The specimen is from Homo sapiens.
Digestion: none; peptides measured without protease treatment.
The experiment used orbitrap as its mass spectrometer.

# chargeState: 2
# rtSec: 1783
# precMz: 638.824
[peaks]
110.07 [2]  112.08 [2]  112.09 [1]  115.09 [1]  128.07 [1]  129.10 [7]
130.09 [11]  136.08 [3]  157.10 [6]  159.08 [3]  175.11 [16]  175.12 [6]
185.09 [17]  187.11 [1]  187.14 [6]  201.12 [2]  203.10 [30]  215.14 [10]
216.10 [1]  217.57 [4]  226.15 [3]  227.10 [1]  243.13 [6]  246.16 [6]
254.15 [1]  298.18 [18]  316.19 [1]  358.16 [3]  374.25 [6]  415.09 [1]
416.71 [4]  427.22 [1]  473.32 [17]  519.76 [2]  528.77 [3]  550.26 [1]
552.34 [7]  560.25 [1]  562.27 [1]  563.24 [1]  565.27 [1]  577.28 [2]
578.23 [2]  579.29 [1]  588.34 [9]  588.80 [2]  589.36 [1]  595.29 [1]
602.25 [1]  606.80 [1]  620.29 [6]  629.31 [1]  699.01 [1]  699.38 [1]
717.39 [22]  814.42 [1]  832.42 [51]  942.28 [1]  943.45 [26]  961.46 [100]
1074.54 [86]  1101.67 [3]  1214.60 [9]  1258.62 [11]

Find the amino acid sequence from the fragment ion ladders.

The 2+ precursor at m/z 638.824 corresponds to a neutral mass of 1275.633 Da.

y series, C-terminal end first, starting from the mass of water plus a proton (19.018):
y1 175.12: +156.10 = R
y2 246.16: +71.04 = A
y3 374.25: +128.09 = K
y4 473.32: +99.07 = V
y5 588.34: +115.02 = D
y6 717.39: +129.05 = E
y7 832.42: +115.03 = D
y8 961.46: +129.04 = E
y9 1074.54: +113.08 = L/I
The gap from the last y ion to the whole peptide (MH+) is 202.10, which corresponds to a mass that would fit T + T

The b ladder begins at 1.007 (a proton) and is read from the N-terminus:
b2 203.10: +202.09 = tentatively A + M, or C + V, or T + T, order unknown
b3 316.19: +113.09 = L/I

Together the steps give [202.09]LEDEDVKAR, with each open stretch written as its mass. Read L as L or I.

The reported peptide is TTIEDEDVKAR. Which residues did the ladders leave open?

202.09 Da is TT, whose residues add up to 202.095.
Whole peptide: calculated 1275.631 Da, measured 1275.633.

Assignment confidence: 0.99
Marked peaks:
* 112.09 = Imm-R-NH3
* 175.11 = a2
* 175.12 = y1
* 185.09 = b2-H2O
* 187.14 = TI-CO internal
* 203.10 = b2
* 215.14 = TI internal
* 243.13 = IE internal
* 246.16 = y2
* 298.18 = b3-H2O
* 316.19 = b3
* 358.16 = IED internal
* 374.25 = y3
* 416.71 = y7++
* 427.22 = b4-H2O
* 473.32 = y4
* 528.77 = y9-H2O++
* 579.29 = y10-H2O++
* 588.34 = y5
* 699.38 = y6-H2O
* 717.39 = y6
* 814.42 = y7-H2O
* 832.42 = y7
* 943.45 = y8-H2O
* 961.46 = y8
* 1074.54 = y9